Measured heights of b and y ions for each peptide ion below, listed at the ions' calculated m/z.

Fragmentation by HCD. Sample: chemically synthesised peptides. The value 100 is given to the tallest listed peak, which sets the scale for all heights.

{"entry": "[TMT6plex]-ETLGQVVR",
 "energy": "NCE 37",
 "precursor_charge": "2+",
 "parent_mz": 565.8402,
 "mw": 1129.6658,
 "data": [[175.119, 100, "y1+"], [274.187, 8, "y2+"], [359.213, 26, "b1+"], [460.260, 16, "b2+"], [558.336, 13, "y5+"], [573.345, 25, "b3+"], [630.366, 25, "b4+"], [671.420, 9, "y6+"], [758.425, 88, "b5+"], [772.468, 37, "y7+"], [857.493, 47, "b6+"], [956.561, 31, "b7+"]]}

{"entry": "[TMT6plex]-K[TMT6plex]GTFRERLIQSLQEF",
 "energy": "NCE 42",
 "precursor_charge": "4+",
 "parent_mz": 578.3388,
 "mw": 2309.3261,
 "data": [[166.086, 100, "y1+"], [294.218, 6, "b1++"], [295.129, 1, "y2+"], [350.227, 2, "b5+++"], [373.252, 3, "b3++"], [445.275, 11, "b7+++"], [482.970, 5, "b8+++"], [520.664, 16, "b9+++"], [524.837, 3, "b5++"], [563.351, 29, "b10+++"], [589.358, 5, "b6++"], [592.361, 32, "b11+++"], [630.056, 16, "b12+++"], [667.409, 5, "b7++"], [672.742, 11, "b13+++"], [844.522, 5, "b10++"], [888.038, 4, "b11++"]]}

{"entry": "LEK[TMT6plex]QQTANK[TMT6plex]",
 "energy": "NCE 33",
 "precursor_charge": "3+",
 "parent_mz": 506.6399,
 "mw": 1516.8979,
 "data": [[243.134, 34, "b2+"], [300.700, 11, "b3++"], [364.729, 14, "b4++"], [376.276, 35, "y1+"], [428.758, 16, "b5++"], [490.319, 80, "y2+"], [561.356, 100, "y3+"], [600.392, 27, "b3+"], [638.393, 25, "y7++"], [662.403, 93, "y4+"], [728.450, 19, "b4+"], [790.462, 11, "y5+"]]}

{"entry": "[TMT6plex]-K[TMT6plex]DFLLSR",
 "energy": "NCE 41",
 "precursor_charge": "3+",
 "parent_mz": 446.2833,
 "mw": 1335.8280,
 "data": [[175.119, 48, "y1+"], [262.151, 9, "y2+"], [294.218, 4, "b1++"], [351.731, 100, "b2++"], [375.235, 9, "y3+"], [425.265, 45, "b3++"], [481.807, 18, "b4++"], [488.319, 8, "y4+"], [538.349, 4, "b5++"], [635.388, 41, "y5+"], [702.455, 3, "b2+"], [750.414, 10, "y6+"], [849.523, 3, "b3+"], [962.608, 1, "b4+"]]}

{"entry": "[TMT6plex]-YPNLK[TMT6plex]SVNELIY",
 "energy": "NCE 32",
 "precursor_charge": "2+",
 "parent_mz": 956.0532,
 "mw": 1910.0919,
 "data": [[295.165, 2, "y2+"], [393.234, 38, "b1+"], [581.355, 8, "b6++"], [604.329, 3, "b3+"], [630.889, 11, "b7++"], [687.911, 16, "b8++"], [717.413, 3, "b4+"], [752.432, 100, "b9++"], [759.940, 2, "y11++"], [808.974, 97, "b10++"], [865.516, 54, "b11++"], [1074.671, 2, "b5+"], [1161.703, 1, "b6+"], [1194.693, 2, "y8+"], [1260.772, 1, "b7+"], [1503.857, 1, "b9+"], [1518.873, 14, "y11+"]]}